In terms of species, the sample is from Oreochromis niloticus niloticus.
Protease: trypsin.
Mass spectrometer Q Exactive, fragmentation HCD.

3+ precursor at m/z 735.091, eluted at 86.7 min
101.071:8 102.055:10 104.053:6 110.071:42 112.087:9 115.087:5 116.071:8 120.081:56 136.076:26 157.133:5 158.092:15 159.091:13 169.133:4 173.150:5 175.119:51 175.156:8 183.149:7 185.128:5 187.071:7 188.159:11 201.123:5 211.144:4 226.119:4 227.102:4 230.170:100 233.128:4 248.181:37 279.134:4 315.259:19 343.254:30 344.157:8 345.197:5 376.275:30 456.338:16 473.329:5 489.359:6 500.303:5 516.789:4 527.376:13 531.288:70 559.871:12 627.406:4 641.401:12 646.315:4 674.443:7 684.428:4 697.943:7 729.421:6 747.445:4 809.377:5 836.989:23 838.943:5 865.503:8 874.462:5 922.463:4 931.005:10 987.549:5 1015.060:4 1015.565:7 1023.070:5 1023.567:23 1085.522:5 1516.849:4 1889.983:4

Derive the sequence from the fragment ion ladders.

Precursor neutral mass is 2202.251 Da (m/z 735.091, charge state 3+).

The y series is read from the C-terminus and starts from water plus a proton (19.018):
y1 175.119: +156.101 = R
y? 531.288: +356.169 = a stretch of undetermined residues
y? 646.315: +115.027 = D
y? 809.377: +163.062 = Y
y? 922.463: +113.086 = L/I
y? 1085.522: +163.059 = Y
End of the y ladder to MH+: 1117.74 = a stretch of undetermined residues

b series from the N-terminal end, starting value H+ (1.007):
b1 343.254: +342.247 = L/I with the terminal +229.16
b2 456.338: +113.084 = L/I
b3 527.376: +71.038 = A
b4 674.443: +147.067 = F

b 674.443 plus y 1085.522 differs from the neutral mass plus two protons by 444.30 = perhaps K(+229.16) + S (order unknown)

The steps fix [TMT6plex]-LLAF[gap 444.30]YLYD[gap 356.169]R, where a mass stands for residues that they leave open. L = Leu or Ile.

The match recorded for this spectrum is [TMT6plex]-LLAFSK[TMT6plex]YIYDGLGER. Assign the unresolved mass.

444.30 Da is SK[TMT6plex], whose residues add up to 444.290.
356.169 Da is GLGE, whose residues add up to 356.170.
Peptide mass: 2202.245 Da (calculated).

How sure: 99%
Labelled peaks:
175.119 → y(1)
531.288 → y(5)
646.315 → y(6)
809.377 → y(7)
922.463 → y(8)
1085.522 → y(9)
838.943 → y(12) 2+
874.462 → y(13) 2+
931.005 → y(14) 2+
343.254 → b(1)
456.338 → b(2)
527.376 → b(3)
674.443 → b(4)
559.871 → b(6) 2+
641.401 → b(7) 2+
697.943 → b(8) 2+
836.989 → b(10) 2+
865.503 → b(11) 2+
158.092 → y(1)-NH3
344.157 → y(3)-NH3
315.259 → a(1)
157.133 → internal LA-CO
185.128 → internal LA
187.071 → internal GE
102.055 → immonium E
112.087 → immonium R-NH3
120.081 → immonium F
136.076 → immonium Y
230.170 → intact tag